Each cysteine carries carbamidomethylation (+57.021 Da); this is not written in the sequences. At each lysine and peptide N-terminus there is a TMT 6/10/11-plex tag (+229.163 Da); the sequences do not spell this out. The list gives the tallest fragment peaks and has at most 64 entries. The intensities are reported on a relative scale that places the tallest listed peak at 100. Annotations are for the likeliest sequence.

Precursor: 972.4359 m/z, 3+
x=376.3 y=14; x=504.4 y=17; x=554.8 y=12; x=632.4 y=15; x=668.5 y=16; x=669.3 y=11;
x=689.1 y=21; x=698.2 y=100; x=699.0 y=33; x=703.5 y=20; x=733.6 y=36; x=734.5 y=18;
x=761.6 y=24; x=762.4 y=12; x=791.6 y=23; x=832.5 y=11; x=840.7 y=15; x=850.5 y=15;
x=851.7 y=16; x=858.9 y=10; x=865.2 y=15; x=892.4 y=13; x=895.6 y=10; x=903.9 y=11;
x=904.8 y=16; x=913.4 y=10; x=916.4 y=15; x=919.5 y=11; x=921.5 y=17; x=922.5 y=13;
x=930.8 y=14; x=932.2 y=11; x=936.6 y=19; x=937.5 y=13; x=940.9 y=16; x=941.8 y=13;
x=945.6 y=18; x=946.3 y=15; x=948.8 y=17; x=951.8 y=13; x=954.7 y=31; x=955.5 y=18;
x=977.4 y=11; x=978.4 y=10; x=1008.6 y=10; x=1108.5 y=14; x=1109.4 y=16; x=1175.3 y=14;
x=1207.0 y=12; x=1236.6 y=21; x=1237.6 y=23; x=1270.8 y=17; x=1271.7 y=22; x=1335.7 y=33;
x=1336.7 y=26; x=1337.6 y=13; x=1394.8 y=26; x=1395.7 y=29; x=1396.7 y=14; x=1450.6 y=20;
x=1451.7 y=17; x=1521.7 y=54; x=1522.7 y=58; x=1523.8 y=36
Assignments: 698.2 -> y11++, 1522.7 -> b12 M+1, 1521.7 -> b12, 733.6 -> y12++, 1335.7 -> b10, 954.7 -> b16++, 1336.7 -> b10 M+1, 1394.8 -> y11, 761.6 -> b12++, 1236.6 -> b9, 1450.6 -> b11, 703.5 -> y4, 945.6 -> b16-H2O++, 504.4 -> y2, 1451.7 -> b11 M+1, 921.5 -> y6, 1270.8 -> b22++, 904.8 -> y15++, 840.7 -> y14++, 850.5 -> y5, 632.4 -> y3, 376.3 -> y1, 1108.5 -> b8, 977.4 -> b7, 832.5 -> y5-H2O, 1008.6 -> y7, 895.6 -> y15-H2O++
Leading candidate: DDGEDSEMQVDAPSDSSAM(ox)AQQK
Match confidence: very strong
Could also be: none close
Chemical formula: C110[13C]8H189N29[15N]2O50S2 | Calculated mass: 2914.2850 Da | Error: +0.3 ppm | From protein: Cleavage and polyadenylation specificity factor subunit 2 (Cpsf2, O35218) | Residues: 655-677 | Neutral mass: 2914.286 Da

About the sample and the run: Species sampled: Mus musculus. The protease here was trypsin. Spectra were acquired by CID fragmentation; the instrument was Orbitrap Fusion Lumos. The fragment scans are low resolution (about ±0.5 m/z).